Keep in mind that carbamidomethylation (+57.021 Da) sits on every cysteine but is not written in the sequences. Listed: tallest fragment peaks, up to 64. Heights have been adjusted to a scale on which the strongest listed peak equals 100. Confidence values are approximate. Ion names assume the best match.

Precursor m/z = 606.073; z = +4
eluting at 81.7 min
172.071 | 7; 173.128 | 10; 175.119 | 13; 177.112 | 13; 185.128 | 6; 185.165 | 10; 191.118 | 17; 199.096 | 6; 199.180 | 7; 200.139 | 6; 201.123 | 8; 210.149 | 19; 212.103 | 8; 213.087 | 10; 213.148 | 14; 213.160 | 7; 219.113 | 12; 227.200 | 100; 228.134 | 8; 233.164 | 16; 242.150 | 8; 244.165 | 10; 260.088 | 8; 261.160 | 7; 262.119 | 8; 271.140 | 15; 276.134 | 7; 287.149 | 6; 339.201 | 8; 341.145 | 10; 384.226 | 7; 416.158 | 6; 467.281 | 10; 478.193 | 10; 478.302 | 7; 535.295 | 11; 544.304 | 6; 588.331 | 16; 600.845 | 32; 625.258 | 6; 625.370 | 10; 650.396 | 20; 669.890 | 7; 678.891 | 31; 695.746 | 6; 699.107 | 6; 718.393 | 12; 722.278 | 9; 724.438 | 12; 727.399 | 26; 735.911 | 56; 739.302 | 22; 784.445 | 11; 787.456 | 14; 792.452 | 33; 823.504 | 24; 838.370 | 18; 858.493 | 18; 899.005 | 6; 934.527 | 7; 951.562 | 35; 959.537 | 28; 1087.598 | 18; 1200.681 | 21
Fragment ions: 735.911 is y13^2 | 792.452 is y14^2 | 600.845 is y10^2 | 678.891 is y12^2 | 959.537 is y8 | 727.399 is y13-17^2 | 739.302 is b7 | 1200.681 is y10 | 650.396 is y5 | 1087.598 is y9 | 838.370 is b8 | 858.493 is y7 | 191.118 is a2 | 233.164 is internal-LF-28 | 271.140 is internal-NGV | 787.456 is y6 | 175.119 is y1 | 219.113 is b2 | 535.295 is y9-18^2 | 185.165 is internal-VI-28 | 478.193 is b5 | 173.128 is internal-SL-28 | 722.278 is b7-17 | 228.134 is internal-IN | 262.119 is internal-FN | 260.088 is internal-SGD | 201.123 is internal-SL | 242.150 is internal-LQ | 172.071 is internal-NG | 261.160 is internal-LF | 384.226 is internal-VING | 669.890 is y12-18^2 | 213.160 is internal-VI | 544.304 is y9^2 | 899.005 is y16^2 | 625.258 is b6 | 200.139 is internal-IN-28
Likeliest peptide: FASGDFNVINGVLQTAHSLFKR (prob. 99%)
Molecular formula: C110H169N31O31
Monoisotopic mass: 2420.2601 Da
Matched intensity: 59%
Cleavages seen: 14 of 21
Measured neutral mass: 2420.263 Da

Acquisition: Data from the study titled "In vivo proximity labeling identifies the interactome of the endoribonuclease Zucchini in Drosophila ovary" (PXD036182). Source species: Drosophila melanogaster. TurboID proximity labeling in Drosophila ovaries was used to map the proximal proteome of the piRNA biogenesis endoribonuclease Zucchini (Zuc). Biotinylated peptides from ovaries expressing Zuc-TurboID were compared with a control TurboID construct, here a nuclear export signal (NES) TurboID. The sample: material: ovary; genotype: transgenic Zucchini-TurboID; treatment: bait: Zucchini-TurboID; extract: streptavidin-enriched biotinylated peptides. Protease: trypsin. Instrument: Orbitrap Eclipse, HCD.